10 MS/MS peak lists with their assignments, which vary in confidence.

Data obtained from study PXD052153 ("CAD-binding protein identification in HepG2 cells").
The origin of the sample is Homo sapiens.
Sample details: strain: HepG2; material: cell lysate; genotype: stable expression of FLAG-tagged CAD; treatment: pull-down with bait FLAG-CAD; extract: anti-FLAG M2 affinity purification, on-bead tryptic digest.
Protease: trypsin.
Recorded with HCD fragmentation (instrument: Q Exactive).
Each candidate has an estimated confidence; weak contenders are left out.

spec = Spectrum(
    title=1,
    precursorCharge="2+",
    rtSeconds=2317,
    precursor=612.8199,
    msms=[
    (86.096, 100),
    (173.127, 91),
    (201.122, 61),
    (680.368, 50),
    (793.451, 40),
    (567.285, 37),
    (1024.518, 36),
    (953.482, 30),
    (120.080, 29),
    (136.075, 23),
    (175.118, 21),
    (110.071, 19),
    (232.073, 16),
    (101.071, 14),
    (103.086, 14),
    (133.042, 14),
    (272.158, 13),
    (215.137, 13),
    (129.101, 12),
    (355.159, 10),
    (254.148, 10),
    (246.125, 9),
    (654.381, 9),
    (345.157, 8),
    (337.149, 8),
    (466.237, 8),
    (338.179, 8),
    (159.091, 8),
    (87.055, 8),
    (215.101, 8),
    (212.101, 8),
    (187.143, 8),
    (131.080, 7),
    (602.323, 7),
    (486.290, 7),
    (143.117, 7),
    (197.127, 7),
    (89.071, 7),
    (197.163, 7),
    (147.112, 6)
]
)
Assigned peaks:
y1+	175.118
y2+	338.179
y3+	466.237
y4+	567.285
y5+	680.368
y6+	793.451
y7+	953.482
y8+	1024.518
b2+	201.122
b3+	272.158
b3-H2O+	254.148
a2+	173.127
LT-CO internal	187.143
LT-H2O internal	197.127
LT internal	215.137
AC(cam) internal	232.073
LAC(cam) internal	345.157
imm. L/I	86.096
imm. Q	101.071
imm. C(cam)	133.042
imm. Y	136.075
Peptide matches:
1. SLAC(cam)LLTQYR (99%)
Calculated monoisotopic mass: 1223.6332 Da
Mass error: -6.5 ppm
Intensity explained: 76%
Observed mass: 1223.625 Da
Specificity: one end was not made by the enzyme

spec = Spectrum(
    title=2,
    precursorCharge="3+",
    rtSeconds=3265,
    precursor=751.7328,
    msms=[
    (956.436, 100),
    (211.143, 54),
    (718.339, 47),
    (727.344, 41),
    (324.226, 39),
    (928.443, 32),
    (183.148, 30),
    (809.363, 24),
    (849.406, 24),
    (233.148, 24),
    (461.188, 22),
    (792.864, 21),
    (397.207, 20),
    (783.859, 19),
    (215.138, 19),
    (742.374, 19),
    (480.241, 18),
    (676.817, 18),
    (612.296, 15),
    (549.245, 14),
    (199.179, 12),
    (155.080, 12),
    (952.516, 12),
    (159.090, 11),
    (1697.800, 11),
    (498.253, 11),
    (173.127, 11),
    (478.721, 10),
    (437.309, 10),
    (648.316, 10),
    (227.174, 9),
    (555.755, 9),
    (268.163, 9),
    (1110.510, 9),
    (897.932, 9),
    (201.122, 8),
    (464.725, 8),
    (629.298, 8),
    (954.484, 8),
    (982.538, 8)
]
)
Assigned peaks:
y2+	233.148
b4+	461.188
b8+	809.363
b9+	956.436
b9++	478.721
b11+	1110.510
b11++	555.755
b12++	612.296
b13++	676.817
b14++	727.344
b15++	792.864
b16+	1697.800
b16++	849.406
b17++	897.932
b18++	954.484
y2-H2O+	215.138
b14-H2O++	718.339
b15-H2O++	783.859
a9+	928.443
PG internal	155.080
LP-CO internal	183.148
LL-CO internal	199.179
LP internal	211.143
LL internal	227.174
PGL internal	268.163
LPL internal	324.226
PGLE internal	397.207
LPLL internal	437.309
PGLET internal	498.253
Peptide matches:
1. C(cam)GSRPPPGFPGLETMLPLLLT (99%)
Calculated monoisotopic mass: 2252.1697 Da
Mass error: +3.0 ppm
Intensity explained: 84%
Observed mass: 2252.177 Da
Specificity: one end was not made by the enzyme

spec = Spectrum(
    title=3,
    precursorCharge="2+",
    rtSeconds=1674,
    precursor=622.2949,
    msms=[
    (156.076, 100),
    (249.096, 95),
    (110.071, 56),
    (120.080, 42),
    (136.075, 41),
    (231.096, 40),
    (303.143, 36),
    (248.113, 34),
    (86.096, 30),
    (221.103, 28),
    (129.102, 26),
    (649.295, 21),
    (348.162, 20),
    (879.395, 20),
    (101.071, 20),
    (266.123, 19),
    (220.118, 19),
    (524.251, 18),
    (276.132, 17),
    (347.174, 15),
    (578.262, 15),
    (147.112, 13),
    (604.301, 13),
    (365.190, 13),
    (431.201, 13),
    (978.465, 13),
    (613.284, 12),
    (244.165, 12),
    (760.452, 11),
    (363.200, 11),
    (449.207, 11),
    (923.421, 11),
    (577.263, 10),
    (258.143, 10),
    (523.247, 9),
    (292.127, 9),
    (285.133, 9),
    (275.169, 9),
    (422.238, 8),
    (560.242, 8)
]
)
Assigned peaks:
y1+	156.076
y2+	303.143
y3+	431.201
y7+	879.395
y8+	978.465
b2+	266.123
b3+	365.190
y2-H2O+	285.133
b2-H2O+	248.113
b2-NH3+	249.096
b3-NH3+	348.162
b4-NH3+	449.207
b5-H2O+	577.263
b6-NH3+	649.295
a1+	101.071
precursor-H2O++	613.284
TE internal	231.096
FQ internal	276.132
imm. H	110.071
imm. F	120.080
Peptide matches:
1. QHVTEAFQFH (99%)
Calculated monoisotopic mass: 1242.5782 Da
Mass error: -2.3 ppm
Intensity explained: 65%
Observed mass: 1242.575 Da
Specificity: one end was not made by the enzyme

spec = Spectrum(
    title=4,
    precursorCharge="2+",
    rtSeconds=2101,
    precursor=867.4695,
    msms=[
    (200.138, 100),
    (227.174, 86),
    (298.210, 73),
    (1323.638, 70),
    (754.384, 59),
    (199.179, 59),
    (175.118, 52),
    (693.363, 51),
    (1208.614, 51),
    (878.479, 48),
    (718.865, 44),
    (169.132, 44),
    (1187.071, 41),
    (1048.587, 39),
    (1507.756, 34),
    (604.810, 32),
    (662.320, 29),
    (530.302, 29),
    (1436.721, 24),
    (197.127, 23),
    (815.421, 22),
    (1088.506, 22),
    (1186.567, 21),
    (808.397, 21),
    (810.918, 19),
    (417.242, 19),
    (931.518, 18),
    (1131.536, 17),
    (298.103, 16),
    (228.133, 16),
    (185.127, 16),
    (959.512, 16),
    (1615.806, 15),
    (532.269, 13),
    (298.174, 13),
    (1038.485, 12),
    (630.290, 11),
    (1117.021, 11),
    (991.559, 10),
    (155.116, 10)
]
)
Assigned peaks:
y1+	175.118
y4+	530.302
y5+	693.363
y6+	878.479
y7+	991.559
y8+	1048.587
y9+	1208.614
y9++	604.810
y10+	1323.638
y10++	662.320
y11+	1436.721
y11++	718.865
y12+	1507.756
y12++	754.384
y13++	810.918
b2+	227.174
b3+	298.210
a2+	199.179
LA internal	185.127
Peptide matches:
1. ILALDC(cam)GLK(cam)YNQIR (90%)
Calculated monoisotopic mass: 1732.9294 Da
Mass error: -2.9 ppm
Intensity explained: 63%
Observed mass: 1732.924 Da

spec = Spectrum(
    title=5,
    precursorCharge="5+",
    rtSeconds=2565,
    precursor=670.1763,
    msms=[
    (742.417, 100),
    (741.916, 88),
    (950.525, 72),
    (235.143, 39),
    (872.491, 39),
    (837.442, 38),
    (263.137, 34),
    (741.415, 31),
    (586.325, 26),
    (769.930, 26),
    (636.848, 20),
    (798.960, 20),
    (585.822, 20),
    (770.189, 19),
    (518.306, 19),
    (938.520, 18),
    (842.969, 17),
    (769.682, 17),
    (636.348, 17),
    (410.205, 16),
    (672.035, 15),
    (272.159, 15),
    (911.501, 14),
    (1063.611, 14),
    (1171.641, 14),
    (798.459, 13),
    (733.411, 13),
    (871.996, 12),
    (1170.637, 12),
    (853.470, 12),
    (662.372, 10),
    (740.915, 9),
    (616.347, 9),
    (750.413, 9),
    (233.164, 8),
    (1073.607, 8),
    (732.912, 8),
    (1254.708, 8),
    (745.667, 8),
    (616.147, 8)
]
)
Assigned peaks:
y6+	750.413
y7+	837.442
y8+	950.525
y9+	1063.611
y15++	842.969
y16++	911.501
y23+++	853.470
b3+	272.159
PGLLH internal	518.306
Peptide matches:
1. LGTPGLLHPQTSPLLHSLVGQHILSVQQFTK (90%)
Calculated monoisotopic mass: 3345.8561 Da
Mass error: -3.3 ppm
Intensity explained: 23%
Observed mass: 3345.845 Da
Specificity: one end was not made by the enzyme

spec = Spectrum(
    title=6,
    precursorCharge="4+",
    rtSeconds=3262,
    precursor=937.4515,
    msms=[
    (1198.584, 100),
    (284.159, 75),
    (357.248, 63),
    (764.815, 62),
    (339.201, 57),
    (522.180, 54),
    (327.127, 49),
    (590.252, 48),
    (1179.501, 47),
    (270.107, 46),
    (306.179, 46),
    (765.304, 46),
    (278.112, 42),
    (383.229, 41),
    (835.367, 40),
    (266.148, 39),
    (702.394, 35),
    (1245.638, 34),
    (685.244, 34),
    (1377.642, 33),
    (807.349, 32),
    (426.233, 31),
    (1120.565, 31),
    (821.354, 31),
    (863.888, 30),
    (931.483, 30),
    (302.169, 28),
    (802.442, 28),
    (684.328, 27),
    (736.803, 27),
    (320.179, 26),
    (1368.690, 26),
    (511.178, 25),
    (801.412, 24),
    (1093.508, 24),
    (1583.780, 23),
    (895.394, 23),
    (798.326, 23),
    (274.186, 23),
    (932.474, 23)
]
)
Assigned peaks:
y3+	357.248
y11+	1368.690
y13+	1583.780
y18++	1093.508
y20++	1198.584
b2+	278.112
b4+	522.180
b5+	685.244
b6+	798.326
PLQ internal	339.201
LQSP internal	426.233
Peptide matches:
1. (cam)-GYEDYLQSPLQPLMDNLESQTYEVFEKDPIK (35%)
2. none of these (65%)
Observed mass: 3745.777 Da

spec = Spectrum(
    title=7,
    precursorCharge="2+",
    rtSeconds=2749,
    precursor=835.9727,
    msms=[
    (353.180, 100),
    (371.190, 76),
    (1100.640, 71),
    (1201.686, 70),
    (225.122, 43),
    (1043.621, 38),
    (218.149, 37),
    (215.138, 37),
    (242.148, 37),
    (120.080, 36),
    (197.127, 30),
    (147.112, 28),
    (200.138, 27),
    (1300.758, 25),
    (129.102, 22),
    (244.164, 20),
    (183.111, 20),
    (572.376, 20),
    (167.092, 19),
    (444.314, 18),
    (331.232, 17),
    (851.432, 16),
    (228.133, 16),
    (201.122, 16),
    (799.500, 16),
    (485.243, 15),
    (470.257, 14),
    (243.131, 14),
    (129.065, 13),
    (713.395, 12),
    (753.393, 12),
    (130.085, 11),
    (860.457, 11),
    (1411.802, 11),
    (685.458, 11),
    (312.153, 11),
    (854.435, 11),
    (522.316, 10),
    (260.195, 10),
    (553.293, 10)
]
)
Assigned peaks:
y1+	147.112
y2+	218.149
y3+	331.232
y4+	444.314
y5+	572.376
y6+	685.458
y7+	799.500
y9+	1043.621
y9++	522.316
y10+	1100.640
y11+	1201.686
y12+	1300.758
b2+	243.131
b3+	371.190
b4+	470.257
y1-H2O+	129.102
y1-NH3+	130.085
y2-H2O+	200.138
y2-NH3+	201.122
y13-NH3+	1411.802
b2-H2O+	225.122
b3-H2O+	353.180
b5-H2O+	553.293
b8-H2O+	854.435
a2+	215.138
QV internal	228.133
LQ internal	242.148
PFNLQL internal	713.395
imm. F	120.080
Peptide matches:
1. ELQVTGPFNLQLIAK (99%)
Calculated monoisotopic mass: 1669.9403 Da
Mass error: -5.7 ppm
Intensity explained: 83%
Observed mass: 1669.931 Da
Specificity: one end was not made by the enzyme

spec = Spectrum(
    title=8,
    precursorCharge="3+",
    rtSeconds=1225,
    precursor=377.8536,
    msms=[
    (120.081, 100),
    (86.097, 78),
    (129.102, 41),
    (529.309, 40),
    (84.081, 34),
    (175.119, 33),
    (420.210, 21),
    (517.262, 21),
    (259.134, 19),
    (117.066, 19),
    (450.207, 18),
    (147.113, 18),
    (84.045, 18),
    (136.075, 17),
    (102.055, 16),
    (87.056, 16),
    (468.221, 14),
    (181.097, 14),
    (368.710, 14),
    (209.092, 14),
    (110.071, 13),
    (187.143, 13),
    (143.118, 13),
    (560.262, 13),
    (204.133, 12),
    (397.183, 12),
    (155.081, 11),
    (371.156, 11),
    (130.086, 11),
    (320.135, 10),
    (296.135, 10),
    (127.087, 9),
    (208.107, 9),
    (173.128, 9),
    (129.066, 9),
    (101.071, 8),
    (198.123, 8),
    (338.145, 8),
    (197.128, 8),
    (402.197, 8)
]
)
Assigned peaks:
y1+	147.113
y4+	420.210
y5+	517.262
y5++	259.134
b2+	296.135
b3+	397.183
b4+	468.221
y1-H2O+	129.102
y1-NH3+	130.086
y4-H2O+	402.197
b4-H2O+	450.207
PGTD internal	371.156
imm. K-NH3	84.081
imm. H	110.071
imm. F	120.081
Peptide matches:
1. (cam)-THTAFPGTDK (55%)
2. TH(cam)TAFPGTDK (15%)
3. none of these (30%)
The peaks do not settle the modification site.
Observed mass: 1130.539 Da

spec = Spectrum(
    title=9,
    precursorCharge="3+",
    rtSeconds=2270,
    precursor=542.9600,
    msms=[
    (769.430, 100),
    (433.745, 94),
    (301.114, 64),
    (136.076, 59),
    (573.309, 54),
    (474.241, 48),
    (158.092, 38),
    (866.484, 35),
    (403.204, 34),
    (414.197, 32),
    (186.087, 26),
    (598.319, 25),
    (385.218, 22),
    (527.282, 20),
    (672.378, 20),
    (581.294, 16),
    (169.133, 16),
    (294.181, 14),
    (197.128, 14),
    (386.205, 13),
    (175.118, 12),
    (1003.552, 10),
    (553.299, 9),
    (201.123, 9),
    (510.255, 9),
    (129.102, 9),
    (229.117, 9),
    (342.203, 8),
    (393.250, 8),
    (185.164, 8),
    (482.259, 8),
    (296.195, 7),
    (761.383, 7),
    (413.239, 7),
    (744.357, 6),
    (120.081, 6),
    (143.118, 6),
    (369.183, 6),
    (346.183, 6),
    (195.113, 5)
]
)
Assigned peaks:
y1+	175.118
y3+	346.183
y4+	403.204
y5+	474.241
y6+	573.309
y7+	672.378
y8+	769.430
y8++	385.218
y9+	866.484
y9++	433.745
b2+	186.087
b3+	301.114
b4+	414.197
b5+	527.282
b6+	598.319
b7+	761.383
a2+	158.092
a4+	386.205
PV-CO internal	169.133
PP internal	195.113
PV internal	197.128
DI-CO internal	201.123
DI internal	229.117
PPV internal	294.181
PVV internal	296.195
DIL internal	342.203
PPVV internal	393.250
ADIL internal	413.239
imm. Y	136.076
Peptide matches:
1. (cam)-GADILAYPPVVAGGNR (65%)
2. none of these (35%)
Observed mass: 1625.858 Da

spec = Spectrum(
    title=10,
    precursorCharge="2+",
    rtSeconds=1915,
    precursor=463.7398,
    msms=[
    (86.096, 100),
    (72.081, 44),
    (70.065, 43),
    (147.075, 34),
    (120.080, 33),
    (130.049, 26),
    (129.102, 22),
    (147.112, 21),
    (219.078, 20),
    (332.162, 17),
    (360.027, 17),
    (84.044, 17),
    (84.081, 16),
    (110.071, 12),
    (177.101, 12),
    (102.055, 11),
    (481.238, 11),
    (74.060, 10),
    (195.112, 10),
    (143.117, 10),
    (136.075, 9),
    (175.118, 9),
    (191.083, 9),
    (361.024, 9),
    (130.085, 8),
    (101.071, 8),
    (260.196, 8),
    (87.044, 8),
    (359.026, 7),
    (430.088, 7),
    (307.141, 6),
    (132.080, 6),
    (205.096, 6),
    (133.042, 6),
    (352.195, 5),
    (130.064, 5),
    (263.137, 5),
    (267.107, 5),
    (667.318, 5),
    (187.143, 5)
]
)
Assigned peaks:
y1+	147.075
b3+	352.195
b4+	481.238
b5+	667.318
y1-NH3+	130.049
a1+	74.060
a2+	187.143
imm. E-H2O	84.044
imm. L/I	86.096
imm. Q	101.071
imm. E	102.055
imm. H	110.071
Peptide matches:
1. TLHEWLQ (90%)
Calculated monoisotopic mass: 925.4658 Da
Mass error: -0.8 ppm
Intensity explained: 39%
Observed mass: 925.465 Da
Specificity: one end was not made by the enzyme